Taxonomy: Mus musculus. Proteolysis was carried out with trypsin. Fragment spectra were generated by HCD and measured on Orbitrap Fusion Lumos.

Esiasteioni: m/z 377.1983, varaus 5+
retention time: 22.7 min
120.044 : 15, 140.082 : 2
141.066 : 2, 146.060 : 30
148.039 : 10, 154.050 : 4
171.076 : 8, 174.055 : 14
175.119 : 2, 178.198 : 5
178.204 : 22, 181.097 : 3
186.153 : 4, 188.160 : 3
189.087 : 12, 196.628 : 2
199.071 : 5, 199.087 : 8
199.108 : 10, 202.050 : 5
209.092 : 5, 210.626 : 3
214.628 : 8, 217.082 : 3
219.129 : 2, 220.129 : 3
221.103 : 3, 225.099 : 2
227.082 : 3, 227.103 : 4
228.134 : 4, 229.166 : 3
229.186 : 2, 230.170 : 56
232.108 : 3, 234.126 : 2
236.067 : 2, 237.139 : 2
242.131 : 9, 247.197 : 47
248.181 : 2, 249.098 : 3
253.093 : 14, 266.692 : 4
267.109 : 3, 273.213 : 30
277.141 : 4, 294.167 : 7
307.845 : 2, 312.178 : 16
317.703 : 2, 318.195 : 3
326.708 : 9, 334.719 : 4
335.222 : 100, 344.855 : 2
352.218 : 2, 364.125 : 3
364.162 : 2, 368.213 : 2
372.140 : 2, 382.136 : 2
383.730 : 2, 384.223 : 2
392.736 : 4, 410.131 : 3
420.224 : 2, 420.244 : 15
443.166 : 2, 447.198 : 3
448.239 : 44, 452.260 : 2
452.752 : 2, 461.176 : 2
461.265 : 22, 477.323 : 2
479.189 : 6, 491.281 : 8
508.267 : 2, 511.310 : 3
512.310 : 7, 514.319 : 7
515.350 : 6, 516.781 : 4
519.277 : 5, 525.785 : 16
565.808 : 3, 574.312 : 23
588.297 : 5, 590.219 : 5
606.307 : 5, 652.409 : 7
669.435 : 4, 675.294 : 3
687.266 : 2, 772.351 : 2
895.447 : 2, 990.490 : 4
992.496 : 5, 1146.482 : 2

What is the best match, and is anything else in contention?
1. [TMT6plex]-W[Dioxidation]ASEPEHDHRK[TMT6plex]: 0.90

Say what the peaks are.
y2++ (266.692) | y3 (669.435) | y3++ (335.222) | y4++ (392.736) | y5++ (461.265) | y5+++ (307.845) | y6++ (525.785) | y7++ (574.312) | b1 (448.239) | b2 (519.277) | b3 (606.307) | y2-NH3 (515.350) | y3-NH3 (652.409) | y3-NH3++ (326.708) | y4-H2O++ (383.730) | y4-NH3++ (384.223) | y5-H2O++ (452.260) | y5-NH3++ (452.752) | y6-H2O++ (516.781) | b3-H2O (588.297) | a1 (420.244) | a2 (491.281) | EHD-H2O internal (364.125) | PEH internal (364.162) | EHD internal (382.136) | PEHD internal (479.189) | PEHDHR internal (772.351) | intact tag (230.170)

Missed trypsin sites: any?
1 skipped, after R10.